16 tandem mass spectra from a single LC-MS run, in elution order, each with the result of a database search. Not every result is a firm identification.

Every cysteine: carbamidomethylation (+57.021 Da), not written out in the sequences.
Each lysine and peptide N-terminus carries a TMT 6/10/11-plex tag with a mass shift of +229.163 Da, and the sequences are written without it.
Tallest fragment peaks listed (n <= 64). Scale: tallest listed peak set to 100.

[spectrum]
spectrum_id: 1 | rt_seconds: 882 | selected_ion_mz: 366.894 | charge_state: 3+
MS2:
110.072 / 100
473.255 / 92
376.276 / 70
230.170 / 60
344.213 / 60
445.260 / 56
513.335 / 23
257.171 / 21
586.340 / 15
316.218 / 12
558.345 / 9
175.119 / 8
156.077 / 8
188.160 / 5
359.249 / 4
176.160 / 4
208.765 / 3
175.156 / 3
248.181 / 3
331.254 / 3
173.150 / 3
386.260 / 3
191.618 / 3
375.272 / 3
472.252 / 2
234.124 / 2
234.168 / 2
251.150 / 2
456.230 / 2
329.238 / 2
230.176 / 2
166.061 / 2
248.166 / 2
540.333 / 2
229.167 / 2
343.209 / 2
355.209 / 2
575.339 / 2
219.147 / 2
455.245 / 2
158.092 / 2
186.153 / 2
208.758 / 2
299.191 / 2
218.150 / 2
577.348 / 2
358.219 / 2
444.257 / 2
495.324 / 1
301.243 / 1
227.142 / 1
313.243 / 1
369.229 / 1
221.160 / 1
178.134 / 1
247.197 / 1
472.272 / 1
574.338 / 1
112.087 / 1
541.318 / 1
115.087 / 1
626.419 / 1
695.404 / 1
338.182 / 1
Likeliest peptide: GGQPGPK - medium, 75% / something else - very low, 25%
Peak annotations: 376.276 y1 | 344.213 b2 | 472.272 b3 | 359.249 y1-NH3 | 455.245 b3-NH3 | 316.218 a2 | 230.170 intact tag

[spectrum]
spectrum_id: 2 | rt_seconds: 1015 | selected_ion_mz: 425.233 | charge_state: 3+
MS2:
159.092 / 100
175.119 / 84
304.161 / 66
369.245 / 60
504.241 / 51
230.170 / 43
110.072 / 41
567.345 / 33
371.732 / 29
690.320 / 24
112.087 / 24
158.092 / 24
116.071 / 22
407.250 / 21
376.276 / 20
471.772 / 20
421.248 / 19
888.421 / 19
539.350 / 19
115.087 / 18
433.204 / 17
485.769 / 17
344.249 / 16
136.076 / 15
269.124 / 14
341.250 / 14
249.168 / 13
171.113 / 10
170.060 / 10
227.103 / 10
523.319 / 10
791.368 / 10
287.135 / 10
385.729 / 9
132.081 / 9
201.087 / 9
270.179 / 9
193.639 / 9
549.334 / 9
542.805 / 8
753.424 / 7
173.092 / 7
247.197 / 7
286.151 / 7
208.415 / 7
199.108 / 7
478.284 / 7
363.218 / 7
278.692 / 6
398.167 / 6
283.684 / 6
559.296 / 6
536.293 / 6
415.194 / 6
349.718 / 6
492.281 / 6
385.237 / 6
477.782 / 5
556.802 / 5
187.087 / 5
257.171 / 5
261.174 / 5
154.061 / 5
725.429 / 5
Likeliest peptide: RPTWAEER - high, 99%
Calculated mass: 1272.6778 Da; Protein: Protein LSM14 homolog A (LSM14A, Q8ND56); Position in protein: 382-389
Peak annotations: 175.119 y1 | 304.161 y2 | 433.204 y3 | 504.241 y4 | 690.320 y5 | 791.368 y6 | 888.421 y7 | 193.639 b1++ | 385.729 b4++ | 421.248 b5++ | 485.769 b6++ | 158.092 y1-NH3 | 286.151 y2-H2O | 287.135 y2-NH3 | 415.194 y3-H2O | 567.345 b3-NH3 | 283.684 b3-H2O++ | 753.424 b4-NH3 | 171.113 int(PT-CO) | 173.092 int(AE-CO) | 199.108 int(PT) | 201.087 int(AE) | 112.087 immonium R-NH3 | 159.092 immonium W | 230.170 intact tag

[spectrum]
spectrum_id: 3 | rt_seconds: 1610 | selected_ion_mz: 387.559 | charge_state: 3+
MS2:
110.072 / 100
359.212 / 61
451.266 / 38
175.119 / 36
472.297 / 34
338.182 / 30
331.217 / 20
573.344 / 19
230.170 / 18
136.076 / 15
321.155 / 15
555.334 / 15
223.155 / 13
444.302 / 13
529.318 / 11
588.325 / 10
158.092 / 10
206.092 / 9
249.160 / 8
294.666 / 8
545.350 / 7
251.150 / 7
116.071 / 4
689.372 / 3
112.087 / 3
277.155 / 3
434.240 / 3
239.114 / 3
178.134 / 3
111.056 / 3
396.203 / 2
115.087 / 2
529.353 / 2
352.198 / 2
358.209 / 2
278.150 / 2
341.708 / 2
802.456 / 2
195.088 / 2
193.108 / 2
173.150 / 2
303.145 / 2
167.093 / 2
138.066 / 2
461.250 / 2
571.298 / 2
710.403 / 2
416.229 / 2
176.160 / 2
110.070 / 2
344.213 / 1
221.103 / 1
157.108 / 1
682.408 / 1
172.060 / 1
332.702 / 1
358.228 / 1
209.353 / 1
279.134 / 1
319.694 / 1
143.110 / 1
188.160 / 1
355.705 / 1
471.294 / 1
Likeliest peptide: ELTHIYR - high, 99%
Calculated mass: 1159.6552 Da; Protein: Oxysterol-binding protein 1 (OSBP, P22059); Position in protein: 782-788
Peak annotations: 175.119 y1 | 338.182 y2 | 451.266 y3 | 588.325 y4 | 294.666 y4++ | 689.372 y5 | 802.456 y6 | 359.212 b1 | 472.297 b2 | 573.344 b3 | 710.403 b4 | 355.705 b4++ | 157.108 y1-H2O | 158.092 y1-NH3 | 321.155 y2-NH3 | 434.240 y3-NH3 | 571.298 y4-NH3 | 555.334 b3-H2O | 331.217 a1 | 444.302 a2 | 545.350 a3 | 682.408 a4 | 221.103 int(TH-H2O) | 223.155 int(HI-CO) | 239.114 int(TH) | 249.160 int(IY-CO) | 251.150 int(HI) | 277.155 int(IY) | 352.198 int(LTH) | 110.072 immonium H | 112.087 immonium R-NH3 | 136.076 immonium Y | 230.170 intact tag

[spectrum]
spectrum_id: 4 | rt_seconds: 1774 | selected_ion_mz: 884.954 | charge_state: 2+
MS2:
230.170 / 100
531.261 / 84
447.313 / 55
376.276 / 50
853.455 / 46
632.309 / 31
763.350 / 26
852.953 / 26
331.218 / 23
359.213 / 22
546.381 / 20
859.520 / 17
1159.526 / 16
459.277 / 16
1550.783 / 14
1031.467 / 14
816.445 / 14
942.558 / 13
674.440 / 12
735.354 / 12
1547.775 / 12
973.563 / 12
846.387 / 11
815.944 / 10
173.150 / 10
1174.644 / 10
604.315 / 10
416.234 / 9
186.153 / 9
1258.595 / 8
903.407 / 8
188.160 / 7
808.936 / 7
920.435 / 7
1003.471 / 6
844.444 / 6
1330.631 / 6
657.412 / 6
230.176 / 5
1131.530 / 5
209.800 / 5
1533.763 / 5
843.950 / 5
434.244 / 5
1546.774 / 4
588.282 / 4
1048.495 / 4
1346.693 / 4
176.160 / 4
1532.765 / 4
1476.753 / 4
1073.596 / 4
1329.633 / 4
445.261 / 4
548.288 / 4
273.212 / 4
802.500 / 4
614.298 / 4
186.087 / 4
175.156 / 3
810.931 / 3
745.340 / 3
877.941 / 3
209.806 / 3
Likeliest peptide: EGDTMM(ox)GQQVAK - high, 99%
Calculated mass: 1767.8901 Da; Protein: Prostaglandin reductase 1 (PTGR1, Q14914); Position in protein: 59-70
Peak annotations: 376.276 y1 | 447.313 y2 | 546.381 y3 | 674.440 y4 | 802.500 y5 | 859.520 y6 | 359.213 b1 | 416.234 b2 | 531.261 b3 | 632.309 b4 | 763.350 b5 | 657.412 y4-NH3 | 942.558 y7-CH4SO | 1073.596 y8-CH4SO | 1174.644 y9-CH4SO | 1346.693 y11-CH4SO | 614.298 b4-H2O | 745.340 b5-H2O | 846.387 b6-CH4SO | 903.407 b7-CH4SO | 1031.467 b8-CH4SO | 1159.526 b9-CH4SO | 1258.595 b10-CH4SO | 1329.633 b11-CH4SO | 331.218 a1 | 604.315 a4 | 735.354 a5 | 852.953 prec-CH4SO++ | 186.087 int(GQ) | 230.170 intact tag | 853.455 prec-CH4SO++ 13C | 1330.631 b11-CH4SO 13C

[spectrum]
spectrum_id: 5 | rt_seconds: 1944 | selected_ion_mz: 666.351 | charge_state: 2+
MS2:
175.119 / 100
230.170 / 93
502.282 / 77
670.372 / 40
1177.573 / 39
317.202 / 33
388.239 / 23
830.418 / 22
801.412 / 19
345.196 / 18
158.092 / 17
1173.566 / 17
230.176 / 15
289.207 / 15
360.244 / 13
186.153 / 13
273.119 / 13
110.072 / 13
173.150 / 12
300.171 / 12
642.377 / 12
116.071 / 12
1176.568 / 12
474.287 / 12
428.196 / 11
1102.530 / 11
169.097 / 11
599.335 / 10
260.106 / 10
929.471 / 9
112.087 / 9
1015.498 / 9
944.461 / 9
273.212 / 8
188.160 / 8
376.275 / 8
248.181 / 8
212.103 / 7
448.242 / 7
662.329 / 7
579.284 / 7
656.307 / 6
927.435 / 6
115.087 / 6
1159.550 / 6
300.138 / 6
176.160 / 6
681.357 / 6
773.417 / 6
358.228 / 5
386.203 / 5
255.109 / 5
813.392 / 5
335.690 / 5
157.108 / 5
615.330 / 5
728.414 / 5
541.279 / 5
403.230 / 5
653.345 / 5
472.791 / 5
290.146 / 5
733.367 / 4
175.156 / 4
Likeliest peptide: SANPAMQLDR - high, 99%
Calculated mass: 1330.6866 Da; Protein: Peflin (PEF1, Q9UBV8); Position in protein: 233-242
Peak annotations: 175.119 y1 | 290.146 y2 | 403.230 y3 | 662.329 y5 | 733.367 y6 | 830.418 y7 | 944.461 y8 | 1015.498 y9 | 317.202 b1 | 388.239 b2 | 502.282 b3 | 599.335 b4 | 670.372 b5 | 801.412 b6 | 929.471 b7 | 157.108 y1-H2O | 158.092 y1-NH3 | 273.119 y2-NH3 | 386.203 y3-NH3 | 813.392 y7-NH3 | 927.435 y8-NH3 | 653.345 b5-NH3 | 289.207 a1 | 360.244 a2 | 474.287 a3 | 642.377 a5 | 773.417 a6 | 169.097 int(PA) | 212.103 int(NP) | 260.106 int(MQ) | 300.138 int(PAM) | 428.196 int(PAMQ) | 541.279 int(PAMQL) | 656.307 int(PAMQLD) | 112.087 immonium R-NH3 | 230.170 intact tag

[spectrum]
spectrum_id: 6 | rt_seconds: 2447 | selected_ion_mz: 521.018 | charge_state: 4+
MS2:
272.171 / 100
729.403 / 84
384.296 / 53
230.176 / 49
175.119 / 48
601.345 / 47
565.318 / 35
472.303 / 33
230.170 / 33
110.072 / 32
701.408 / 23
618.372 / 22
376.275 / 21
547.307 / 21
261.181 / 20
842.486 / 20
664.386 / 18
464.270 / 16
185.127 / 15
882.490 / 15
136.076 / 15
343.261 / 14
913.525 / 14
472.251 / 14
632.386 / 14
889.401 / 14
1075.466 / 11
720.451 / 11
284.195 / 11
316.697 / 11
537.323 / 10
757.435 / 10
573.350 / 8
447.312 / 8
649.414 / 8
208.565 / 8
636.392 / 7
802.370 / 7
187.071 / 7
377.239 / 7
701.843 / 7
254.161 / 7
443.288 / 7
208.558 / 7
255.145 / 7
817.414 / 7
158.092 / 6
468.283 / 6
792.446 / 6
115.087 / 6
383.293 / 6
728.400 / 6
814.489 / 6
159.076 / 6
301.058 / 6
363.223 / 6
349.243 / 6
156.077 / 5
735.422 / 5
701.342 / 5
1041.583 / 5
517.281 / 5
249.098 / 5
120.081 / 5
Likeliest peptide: FSTVAGESGSADTVRDPR - fairly high, 90%
Calculated mass: 2080.0388 Da
Peak annotations: 175.119 y1 | 272.171 y2 | 377.239 b1 | 464.270 b2 | 565.318 b3 | 664.386 b4 | 735.422 b5 | 792.446 b6 | 158.092 y1-NH3 | 254.161 y2-H2O | 255.145 y2-NH3 | 547.307 b3-H2O | 349.243 a1 | 537.323 a3 | 636.392 a4 | 472.251 int(DTVR) | 120.081 immonium F | 230.170 intact tag

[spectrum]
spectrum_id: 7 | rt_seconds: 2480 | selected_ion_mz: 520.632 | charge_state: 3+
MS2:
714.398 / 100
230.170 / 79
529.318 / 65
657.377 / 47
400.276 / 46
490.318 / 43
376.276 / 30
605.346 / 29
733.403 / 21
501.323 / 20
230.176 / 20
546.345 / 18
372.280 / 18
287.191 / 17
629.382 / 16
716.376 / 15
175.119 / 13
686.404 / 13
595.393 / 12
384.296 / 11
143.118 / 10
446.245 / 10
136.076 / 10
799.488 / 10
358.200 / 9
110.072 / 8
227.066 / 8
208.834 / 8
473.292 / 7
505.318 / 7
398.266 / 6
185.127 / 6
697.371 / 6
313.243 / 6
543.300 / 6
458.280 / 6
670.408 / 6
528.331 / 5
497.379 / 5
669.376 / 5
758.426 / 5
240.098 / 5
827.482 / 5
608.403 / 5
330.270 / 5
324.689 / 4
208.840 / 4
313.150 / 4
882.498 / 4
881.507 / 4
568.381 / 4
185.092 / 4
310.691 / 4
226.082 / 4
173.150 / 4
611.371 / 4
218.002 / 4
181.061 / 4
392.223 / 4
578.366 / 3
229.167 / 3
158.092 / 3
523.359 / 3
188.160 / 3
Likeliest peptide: GLEQGIQDNK - high, 99%
Calculated mass: 1558.8721 Da; Protein: Alpha-mannosidase 2 (MAN2A1, Q16706); Position in protein: 965-974
Peak annotations: 376.276 y1 | 490.318 y2 | 605.346 y3 | 733.403 y4 | 287.191 b1 | 400.276 b2 | 529.318 b3 | 657.377 b4 | 714.398 b5 | 827.482 b6 | 473.292 y2-NH3 | 716.376 y4-NH3 | 358.200 y4-H2O++ | 697.371 b5-NH3 | 372.280 a2 | 501.323 a3 | 629.382 a4 | 686.404 a5 | 799.488 a6 | 230.170 intact tag

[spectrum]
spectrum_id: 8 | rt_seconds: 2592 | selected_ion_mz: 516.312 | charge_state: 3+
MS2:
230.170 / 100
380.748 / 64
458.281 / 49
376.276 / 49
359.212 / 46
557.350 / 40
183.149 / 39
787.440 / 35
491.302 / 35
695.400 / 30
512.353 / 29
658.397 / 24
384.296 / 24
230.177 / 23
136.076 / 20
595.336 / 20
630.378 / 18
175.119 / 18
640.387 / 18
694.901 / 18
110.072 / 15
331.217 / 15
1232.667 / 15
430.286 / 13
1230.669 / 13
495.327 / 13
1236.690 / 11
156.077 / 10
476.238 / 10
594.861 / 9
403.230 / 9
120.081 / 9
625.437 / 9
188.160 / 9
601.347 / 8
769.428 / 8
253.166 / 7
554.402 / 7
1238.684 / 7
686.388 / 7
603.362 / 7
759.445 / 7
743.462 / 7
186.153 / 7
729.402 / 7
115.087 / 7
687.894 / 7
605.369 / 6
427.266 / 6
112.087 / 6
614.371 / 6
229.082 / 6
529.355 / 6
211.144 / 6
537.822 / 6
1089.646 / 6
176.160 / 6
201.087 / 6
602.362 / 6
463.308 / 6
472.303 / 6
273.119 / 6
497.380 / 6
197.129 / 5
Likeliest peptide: EVVTEIRDK - high, 99%
Calculated mass: 1545.9132 Da; Protein: RNA-binding protein NOB1 (NOB1, Q9ULX3); Position in protein: 32-40
Peak annotations: 376.276 y1 | 491.302 y2 | 380.748 y4++ | 1089.646 y7 | 594.861 y8++ | 359.212 b1 | 458.281 b2 | 557.350 b3 | 658.397 b4 | 787.440 b5 | 630.378 y3-NH3 | 743.462 y4-NH3 | 640.387 b4-H2O | 769.428 b5-H2O | 331.217 a1 | 430.286 a2 | 529.355 a3 | 759.445 a5 | 112.087 immonium R-NH3 | 230.170 intact tag

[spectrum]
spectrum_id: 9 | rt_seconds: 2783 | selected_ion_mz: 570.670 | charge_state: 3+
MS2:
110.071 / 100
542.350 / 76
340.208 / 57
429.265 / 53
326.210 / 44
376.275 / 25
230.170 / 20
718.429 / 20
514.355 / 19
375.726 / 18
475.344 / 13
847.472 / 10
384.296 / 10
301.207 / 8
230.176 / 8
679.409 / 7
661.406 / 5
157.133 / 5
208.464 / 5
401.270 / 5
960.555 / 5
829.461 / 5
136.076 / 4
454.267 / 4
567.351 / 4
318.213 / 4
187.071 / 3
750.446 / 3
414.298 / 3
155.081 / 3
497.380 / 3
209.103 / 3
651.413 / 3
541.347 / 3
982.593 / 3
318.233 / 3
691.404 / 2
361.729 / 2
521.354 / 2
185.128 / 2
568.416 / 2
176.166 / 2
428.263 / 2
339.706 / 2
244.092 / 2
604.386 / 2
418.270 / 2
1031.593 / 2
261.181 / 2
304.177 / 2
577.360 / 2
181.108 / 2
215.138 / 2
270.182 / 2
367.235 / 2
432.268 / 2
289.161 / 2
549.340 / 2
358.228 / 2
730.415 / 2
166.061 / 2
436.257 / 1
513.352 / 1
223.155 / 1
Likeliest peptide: AQIHALEGGEVK - high, 99%
Calculated mass: 1708.9878 Da; Protein: DNA ligase 1 (LIG1, P18858); Position in protein: 574-585
Peak annotations: 376.275 y1 | 475.344 y2 | 604.386 y3 | 661.406 y4 | 718.429 y5 | 847.472 y6 | 960.555 y7 | 1031.593 y8 | 301.207 b1 | 429.265 b2 | 542.350 b3 | 679.409 b4 | 340.208 b4++ | 750.446 b5 | 375.726 b5++ | 432.268 b6++ | 829.461 y6-H2O | 401.270 a2 | 514.355 a3 | 651.413 a4 | 157.133 int(AL-CO) | 181.108 int(HA-CO) | 185.128 int(AL) | 187.071 int(EG) | 209.103 int(HA) | 244.092 int(EGG) | 110.071 immonium H | 230.170 intact tag

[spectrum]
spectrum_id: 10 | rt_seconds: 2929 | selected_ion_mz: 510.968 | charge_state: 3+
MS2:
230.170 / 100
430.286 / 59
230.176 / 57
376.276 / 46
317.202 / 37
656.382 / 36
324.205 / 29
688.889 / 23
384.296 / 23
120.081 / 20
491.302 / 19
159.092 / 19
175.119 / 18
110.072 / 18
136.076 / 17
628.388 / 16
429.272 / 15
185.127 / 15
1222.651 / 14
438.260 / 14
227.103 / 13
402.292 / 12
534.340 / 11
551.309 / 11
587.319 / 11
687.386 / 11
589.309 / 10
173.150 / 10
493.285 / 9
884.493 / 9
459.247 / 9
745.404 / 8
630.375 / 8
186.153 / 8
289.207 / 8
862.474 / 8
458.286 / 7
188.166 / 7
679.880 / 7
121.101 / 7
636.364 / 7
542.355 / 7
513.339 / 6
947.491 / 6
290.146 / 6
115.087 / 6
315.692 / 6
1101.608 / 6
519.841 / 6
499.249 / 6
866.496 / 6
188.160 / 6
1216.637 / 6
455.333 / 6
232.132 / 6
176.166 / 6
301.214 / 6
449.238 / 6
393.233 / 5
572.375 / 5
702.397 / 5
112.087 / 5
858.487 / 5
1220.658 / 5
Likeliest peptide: SLPELDRDK - high, 99%
Calculated mass: 1529.8819 Da; Protein: Band 4.1-like protein 1 (EPB41L1, Q9H4G0); Position in protein: 639-647
Peak annotations: 376.276 y1 | 491.302 y2 | 324.205 y3++ | 438.260 y5++ | 1101.608 y7 | 551.309 y7++ | 317.202 b1 | 430.286 b2 | 656.382 b4 | 884.493 b6 | 630.375 y3-NH3 | 315.692 y3-NH3++ | 745.404 y4-NH3 | 858.487 y5-NH3 | 289.207 a1 | 402.292 a2 | 628.388 a4 | 112.087 immonium R-NH3 | 230.170 intact tag

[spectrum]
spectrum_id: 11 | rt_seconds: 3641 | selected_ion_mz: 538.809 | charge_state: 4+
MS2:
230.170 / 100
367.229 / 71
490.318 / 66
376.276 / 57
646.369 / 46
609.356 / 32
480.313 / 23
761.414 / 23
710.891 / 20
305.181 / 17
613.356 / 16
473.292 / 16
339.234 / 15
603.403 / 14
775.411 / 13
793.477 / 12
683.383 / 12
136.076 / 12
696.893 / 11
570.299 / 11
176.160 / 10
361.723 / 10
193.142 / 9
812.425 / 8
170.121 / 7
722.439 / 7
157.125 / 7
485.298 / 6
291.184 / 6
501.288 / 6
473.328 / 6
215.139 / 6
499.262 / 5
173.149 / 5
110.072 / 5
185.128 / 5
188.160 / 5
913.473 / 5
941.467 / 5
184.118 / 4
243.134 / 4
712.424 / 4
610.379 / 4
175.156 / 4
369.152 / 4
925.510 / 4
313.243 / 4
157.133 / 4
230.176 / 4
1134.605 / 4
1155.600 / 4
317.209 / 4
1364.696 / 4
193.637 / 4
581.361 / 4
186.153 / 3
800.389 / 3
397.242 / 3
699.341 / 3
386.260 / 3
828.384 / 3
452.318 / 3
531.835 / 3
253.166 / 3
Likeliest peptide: HIEIRDQALSNAQAK - fairly high, 85% / something else - very low, 15%
Calculated mass: 2151.2166 Da; Protein: Angiomotin (AMOT, Q4VCS5); Position in protein: 571-585
Peak annotations: 376.276 y1 | 367.229 b1 | 184.118 b1++ | 480.313 b2 | 609.356 b3 | 305.181 b3++ | 722.439 b4 | 361.723 b4++ | 696.893 b10++ | 339.234 a1 | 452.318 a2 | 581.361 a3 | 110.072 immonium H | 230.170 intact tag

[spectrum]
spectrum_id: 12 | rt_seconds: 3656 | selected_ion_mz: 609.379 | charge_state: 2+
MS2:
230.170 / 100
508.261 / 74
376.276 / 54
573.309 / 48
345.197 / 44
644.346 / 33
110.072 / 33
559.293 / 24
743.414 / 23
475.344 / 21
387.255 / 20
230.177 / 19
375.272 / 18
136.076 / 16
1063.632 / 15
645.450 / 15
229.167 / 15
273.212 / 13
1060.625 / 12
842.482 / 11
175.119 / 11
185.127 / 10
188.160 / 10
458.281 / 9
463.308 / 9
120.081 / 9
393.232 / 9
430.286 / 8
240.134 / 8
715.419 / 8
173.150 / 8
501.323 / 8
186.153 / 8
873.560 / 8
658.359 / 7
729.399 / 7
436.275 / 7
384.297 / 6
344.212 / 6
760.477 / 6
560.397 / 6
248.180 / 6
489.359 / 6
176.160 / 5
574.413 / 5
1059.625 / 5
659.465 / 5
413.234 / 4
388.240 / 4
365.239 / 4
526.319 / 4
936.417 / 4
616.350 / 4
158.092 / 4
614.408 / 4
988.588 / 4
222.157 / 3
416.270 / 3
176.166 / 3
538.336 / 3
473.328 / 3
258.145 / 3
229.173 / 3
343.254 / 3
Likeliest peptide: DLDAVVK - high, 99%
Calculated mass: 1216.7433 Da; Protein: Transforming acidic coiled-coil-containing protein 3 (TACC3, Q9Y6A5); Position in protein: 643-649
Peak annotations: 376.276 y1 | 475.344 y2 | 574.413 y3 | 645.450 y4 | 760.477 y5 | 873.560 y6 | 345.197 b1 | 458.281 b2 | 573.309 b3 | 644.346 b4 | 743.414 b5 | 842.482 b6 | 430.286 a2 | 616.350 a4 | 715.419 a5 | 230.170 intact tag

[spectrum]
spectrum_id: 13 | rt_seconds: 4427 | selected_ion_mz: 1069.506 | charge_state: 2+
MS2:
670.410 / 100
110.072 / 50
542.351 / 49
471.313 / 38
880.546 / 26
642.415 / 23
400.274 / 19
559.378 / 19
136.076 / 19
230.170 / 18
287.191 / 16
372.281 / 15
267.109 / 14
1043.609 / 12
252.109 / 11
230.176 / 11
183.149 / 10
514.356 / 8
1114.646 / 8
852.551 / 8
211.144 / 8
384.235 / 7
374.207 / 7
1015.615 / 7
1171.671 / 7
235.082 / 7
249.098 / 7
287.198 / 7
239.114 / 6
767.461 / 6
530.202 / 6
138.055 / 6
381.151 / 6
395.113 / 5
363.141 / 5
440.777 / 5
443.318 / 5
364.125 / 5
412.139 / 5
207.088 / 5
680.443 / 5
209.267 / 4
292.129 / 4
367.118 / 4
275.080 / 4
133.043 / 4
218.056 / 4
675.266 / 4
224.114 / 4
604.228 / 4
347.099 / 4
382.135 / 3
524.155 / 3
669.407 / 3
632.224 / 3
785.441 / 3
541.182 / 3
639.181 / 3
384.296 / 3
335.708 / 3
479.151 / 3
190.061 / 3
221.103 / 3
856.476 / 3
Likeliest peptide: GIAAQPLYAGYCNHENM - high, 99%
Calculated mass: 2136.9924 Da; Protein: Beta-hexosaminidase subunit beta (HEXB, P07686); Position in protein: 540-556
Peak annotations: 530.202 y4 | 287.191 b1 | 400.274 b2 | 471.313 b3 | 542.351 b4 | 670.410 b5 | 767.461 b6 | 880.546 b7 | 1043.609 b8 | 1114.646 b9 | 1171.671 b10 | 372.281 a2 | 443.318 a3 | 514.356 a4 | 642.415 a5 | 852.551 a7 | 1015.615 a8 | 183.149 int(PL-CO) | 211.144 int(PL) | 224.114 int(NH-CO) | 239.114 int(HE-CO) | 249.098 int(HE-H2O) | 252.109 int(NH) | 267.109 int(HE) | 275.080 int(CN) | 292.129 int(YAG) | 363.141 int(NHE-H2O) | 374.207 int(PLY) | 381.151 int(NHE) | 412.139 int(CNH) | 541.182 int(CNHE) | 110.072 immonium H | 133.043 immonium C(cam) | 136.076 immonium Y | 230.170 intact tag

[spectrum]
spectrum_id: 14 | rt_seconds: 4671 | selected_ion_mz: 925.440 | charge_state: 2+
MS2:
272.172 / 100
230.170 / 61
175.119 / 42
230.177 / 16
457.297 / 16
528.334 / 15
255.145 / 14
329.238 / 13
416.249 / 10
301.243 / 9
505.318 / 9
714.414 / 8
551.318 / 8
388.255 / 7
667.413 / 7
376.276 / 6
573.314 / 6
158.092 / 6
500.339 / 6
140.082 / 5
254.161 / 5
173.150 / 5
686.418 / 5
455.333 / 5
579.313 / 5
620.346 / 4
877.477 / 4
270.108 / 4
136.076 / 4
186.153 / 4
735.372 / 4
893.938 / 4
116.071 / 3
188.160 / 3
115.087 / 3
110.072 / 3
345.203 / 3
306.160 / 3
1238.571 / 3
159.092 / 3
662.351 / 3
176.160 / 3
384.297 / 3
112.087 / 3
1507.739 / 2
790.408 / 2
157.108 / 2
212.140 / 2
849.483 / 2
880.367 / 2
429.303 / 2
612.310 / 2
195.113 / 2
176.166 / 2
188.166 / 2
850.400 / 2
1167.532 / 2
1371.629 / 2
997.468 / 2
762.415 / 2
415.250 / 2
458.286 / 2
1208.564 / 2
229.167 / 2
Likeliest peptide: VQAWYMDDAPGDPR - high, 99%
Calculated mass: 1848.8668 Da; Protein: Acireductone dioxygenase (ADI1, Q9BV57); Position in protein: 2-15
Peak annotations: 175.119 y1 | 272.172 y2 | 612.310 y6 | 329.238 b1 | 457.297 b2 | 528.334 b3 | 714.414 b4 | 877.477 b5 | 1238.571 b8 | 157.108 y1-H2O | 158.092 y1-NH3 | 254.161 y2-H2O | 255.145 y2-NH3 | 301.243 a1 | 429.303 a2 | 500.339 a3 | 686.418 a4 | 849.483 a5 | 270.108 int(PGD) | 112.087 immonium R-NH3 | 136.076 immonium Y | 159.092 immonium W | 230.170 intact tag

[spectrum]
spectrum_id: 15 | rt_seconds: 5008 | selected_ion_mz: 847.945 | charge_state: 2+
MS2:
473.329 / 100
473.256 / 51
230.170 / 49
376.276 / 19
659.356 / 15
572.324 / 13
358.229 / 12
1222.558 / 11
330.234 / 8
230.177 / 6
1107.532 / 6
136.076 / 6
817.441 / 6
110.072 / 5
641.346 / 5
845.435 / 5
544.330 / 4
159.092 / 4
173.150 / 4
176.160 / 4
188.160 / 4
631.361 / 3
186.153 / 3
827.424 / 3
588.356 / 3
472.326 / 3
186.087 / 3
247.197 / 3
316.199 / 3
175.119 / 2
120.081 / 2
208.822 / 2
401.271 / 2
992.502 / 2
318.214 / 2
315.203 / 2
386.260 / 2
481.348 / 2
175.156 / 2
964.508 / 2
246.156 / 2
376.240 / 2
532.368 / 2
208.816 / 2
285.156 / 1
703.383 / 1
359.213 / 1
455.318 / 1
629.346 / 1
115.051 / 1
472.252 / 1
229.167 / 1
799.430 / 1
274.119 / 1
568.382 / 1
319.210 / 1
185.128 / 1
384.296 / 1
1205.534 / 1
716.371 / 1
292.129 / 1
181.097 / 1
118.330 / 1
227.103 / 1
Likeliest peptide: QDVSWFDDPK - high, 99%
Calculated mass: 1693.8717 Da; Protein: ATP-dependent translocase ABCB1 (ABCB1, P08183); Position in protein: 799-808
Peak annotations: 376.276 y1 | 473.329 y2 | 588.356 y3 | 703.383 y4 | 358.229 b1 | 473.256 b2 | 572.324 b3 | 659.356 b4 | 845.435 b5 | 992.502 b6 | 1107.532 b7 | 1222.558 b8 | 455.318 y2-H2O | 641.346 b4-H2O | 827.424 b5-H2O | 1205.534 b8-NH3 | 330.234 a1 | 544.330 a3 | 631.361 a4 | 817.441 a5 | 964.508 a6 | 274.119 int(SW) | 120.081 immonium F | 159.092 immonium W | 230.170 intact tag

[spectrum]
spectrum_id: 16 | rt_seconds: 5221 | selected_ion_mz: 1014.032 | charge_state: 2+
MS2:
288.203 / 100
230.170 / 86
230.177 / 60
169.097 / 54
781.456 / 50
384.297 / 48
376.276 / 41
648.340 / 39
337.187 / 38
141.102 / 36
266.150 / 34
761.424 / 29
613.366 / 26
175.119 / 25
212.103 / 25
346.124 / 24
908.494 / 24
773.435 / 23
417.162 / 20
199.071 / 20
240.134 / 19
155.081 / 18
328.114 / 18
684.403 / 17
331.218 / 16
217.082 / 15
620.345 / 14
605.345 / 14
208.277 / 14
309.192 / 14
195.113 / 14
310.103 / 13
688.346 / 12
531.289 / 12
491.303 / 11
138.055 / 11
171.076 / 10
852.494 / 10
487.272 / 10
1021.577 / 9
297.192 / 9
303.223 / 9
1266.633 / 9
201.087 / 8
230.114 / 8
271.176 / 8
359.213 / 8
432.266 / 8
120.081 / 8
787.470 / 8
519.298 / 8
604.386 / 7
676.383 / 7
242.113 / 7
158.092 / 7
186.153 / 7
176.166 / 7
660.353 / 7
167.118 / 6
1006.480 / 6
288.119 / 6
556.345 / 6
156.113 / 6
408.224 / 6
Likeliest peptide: TTSEIFLSSTAEGADLR - high, 99%
Calculated mass: 2026.0422 Da; Protein: Ankyrin repeat and KH domain-containing protein 1 (ANKHD1, Q8IWZ3); Position in protein: 120-136
Peak annotations: 175.119 y1 | 288.203 y2 | 531.289 y5 | 1006.480 y10 | 1266.633 y12 | 331.218 b1 | 432.266 b2 | 519.298 b3 | 648.340 b4 | 761.424 b5 | 908.494 b6 | 1021.577 b7 | 158.092 y1-NH3 | 271.176 y2-NH3 | 303.223 a1 | 491.303 a3 | 620.345 a4 | 120.081 immonium F | 230.170 intact tag

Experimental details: The sample comes from Homo sapiens. The sample: run type: fraction series; material: cells; fraction: 3. The digestion used trypsin. Note that the data were acquired on Q Exactive HF with HCD fragmentation.